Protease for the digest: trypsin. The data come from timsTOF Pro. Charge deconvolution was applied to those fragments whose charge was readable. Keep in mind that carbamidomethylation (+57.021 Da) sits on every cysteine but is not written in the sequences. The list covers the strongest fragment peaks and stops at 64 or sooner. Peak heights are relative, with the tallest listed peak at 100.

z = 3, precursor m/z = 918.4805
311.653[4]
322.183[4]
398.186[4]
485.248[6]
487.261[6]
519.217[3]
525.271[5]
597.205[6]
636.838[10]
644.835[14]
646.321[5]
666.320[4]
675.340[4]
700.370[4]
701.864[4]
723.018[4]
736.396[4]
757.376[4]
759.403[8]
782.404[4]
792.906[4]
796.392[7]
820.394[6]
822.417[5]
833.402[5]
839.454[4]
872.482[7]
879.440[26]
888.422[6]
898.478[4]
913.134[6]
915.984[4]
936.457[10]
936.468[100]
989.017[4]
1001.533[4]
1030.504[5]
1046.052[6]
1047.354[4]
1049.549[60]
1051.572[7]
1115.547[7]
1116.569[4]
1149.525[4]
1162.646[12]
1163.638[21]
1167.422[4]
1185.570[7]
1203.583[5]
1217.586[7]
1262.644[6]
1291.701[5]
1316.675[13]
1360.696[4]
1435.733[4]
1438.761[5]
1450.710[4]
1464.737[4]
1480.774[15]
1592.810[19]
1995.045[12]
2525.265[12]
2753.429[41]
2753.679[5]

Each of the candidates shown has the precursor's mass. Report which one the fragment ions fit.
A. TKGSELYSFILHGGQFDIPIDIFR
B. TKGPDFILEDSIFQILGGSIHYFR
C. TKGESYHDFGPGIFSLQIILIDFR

B.

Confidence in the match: very high, 99%
Peak labels:
m/z 936.468: y8
m/z 1049.549: y9
m/z 2753.429: precursor
m/z 879.440: y7
m/z 1316.675: b12
m/z 1995.045: y17
m/z 1162.646: y10
m/z 636.838: y11-H2O++
m/z 759.403: b7
m/z 796.392: b14++
m/z 1185.570: b11-H2O
m/z 872.482: b8
m/z 1262.644: y22++
m/z 1046.052: y18-NH3++
m/z 485.248: y3
m/z 822.417: y6
m/z 646.321: b6
m/z 525.271: y9++
m/z 1203.583: b11
m/z 989.017: y17-H2O++
m/z 1001.533: b9
m/z 311.653: y4++
m/z 322.183: y2
m/z 1116.569: b10